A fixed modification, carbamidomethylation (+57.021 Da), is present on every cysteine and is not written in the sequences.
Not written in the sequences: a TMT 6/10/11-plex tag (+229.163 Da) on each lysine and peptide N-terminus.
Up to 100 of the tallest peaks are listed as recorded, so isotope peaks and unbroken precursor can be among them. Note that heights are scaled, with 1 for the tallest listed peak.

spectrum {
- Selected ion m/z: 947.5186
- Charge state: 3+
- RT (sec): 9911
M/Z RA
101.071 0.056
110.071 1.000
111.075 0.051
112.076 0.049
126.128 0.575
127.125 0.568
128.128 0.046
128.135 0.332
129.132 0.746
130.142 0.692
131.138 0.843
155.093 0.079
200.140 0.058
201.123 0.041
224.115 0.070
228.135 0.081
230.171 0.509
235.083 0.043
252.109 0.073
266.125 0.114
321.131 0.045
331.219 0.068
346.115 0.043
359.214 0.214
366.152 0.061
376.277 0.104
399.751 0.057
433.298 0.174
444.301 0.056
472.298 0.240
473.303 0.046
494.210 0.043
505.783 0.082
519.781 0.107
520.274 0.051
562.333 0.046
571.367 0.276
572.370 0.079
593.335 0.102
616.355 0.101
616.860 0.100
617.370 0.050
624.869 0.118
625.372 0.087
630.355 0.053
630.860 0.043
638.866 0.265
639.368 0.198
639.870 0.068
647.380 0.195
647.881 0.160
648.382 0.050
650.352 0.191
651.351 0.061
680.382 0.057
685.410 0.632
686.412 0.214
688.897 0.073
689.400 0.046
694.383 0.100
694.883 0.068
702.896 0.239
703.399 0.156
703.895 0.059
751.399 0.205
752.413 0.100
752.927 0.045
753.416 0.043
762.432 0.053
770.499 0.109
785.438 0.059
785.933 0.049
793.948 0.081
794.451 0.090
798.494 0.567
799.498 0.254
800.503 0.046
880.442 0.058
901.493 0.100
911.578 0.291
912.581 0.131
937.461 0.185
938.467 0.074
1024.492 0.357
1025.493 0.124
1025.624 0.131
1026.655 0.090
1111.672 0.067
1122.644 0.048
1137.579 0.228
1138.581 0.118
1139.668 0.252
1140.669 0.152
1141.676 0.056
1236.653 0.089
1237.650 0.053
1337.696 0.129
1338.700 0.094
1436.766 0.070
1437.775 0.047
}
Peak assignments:
376.277,y1+ +K
433.298,y2+ +G
593.335,y3+ +C
650.352,y4+ +G
751.399,y5+ +T
880.442,y6+ +E
937.461,y7+ +G
1024.492,y8+ +S
1137.579,y9+ +I
1236.653,y10+ +V
1337.696,y11+ +T
1436.766,y12+ +V
359.214,b1+ +E
472.298,b2+ +L
571.367,b3+ +V
685.410,b4+ +N
798.494,b5+ +L
911.578,b6+ +I
1025.624,b7+ +N
1139.668,b8+ +N
638.866,b9++ +H
702.896,b10++ +Q
1122.644,b8-NH3+
630.355,b9-NH3++
694.383,b10-NH3++
793.948,b12-H2O++
331.219,a1+
444.301,a2+
770.499,a5+
1111.672,a8+
200.140,internal-NL-CO
201.123,internal-VT
224.115,internal-NH-CO
228.135,internal-NL
252.109,internal-NH
266.125,internal-HQ
366.152,internal-NNH
494.210,internal-NNHQ
101.071,immonium Q
110.071,immonium H
230.171,whole tag
126.128,reporter
127.125,reporter
128.128,reporter
128.135,reporter
129.132,reporter
130.142,reporter
131.138,reporter
111.075,immonium H isotope
473.303,b2+ isotope
572.370,b3+ isotope
630.860,b9-NH3++ isotope
639.368,b9++ isotope
639.870,b9++ 2nd isotope
651.351,y4+ isotope
686.412,b4+ isotope
694.883,b10-NH3++ isotope
703.399,b10++ isotope
703.895,b10++ 2nd isotope
794.451,b12-H2O++ isotope
799.498,b5+ isotope
800.503,b5+ 2nd isotope
912.581,b6+ isotope
938.467,y7+ isotope
1025.493,y8+ isotope
1138.581,y9+ isotope
1140.669,b8+ isotope
1141.676,b8+ 2nd isotope
1237.650,y10+ isotope
1338.700,y11+ isotope
1437.775,y12+ isotope
Sequence: ELVNLINNHQVTVISGETGCGK, 99%
Molecular formula: C116[13C]8H208N32[15N]2O39S | Precursor error: +2.5 ppm | Protein's organism: Mus musculus

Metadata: Organism: Mus musculus. Sample conditions: strain: C3H/10T1/2; material: cell lysate; extract: 4xS1m aptamer RNA pulldown, RNase A eluate. The digest was prepared with trypsin. Spectra were acquired by HCD fragmentation; the instrument was LTQ Orbitrap Elite.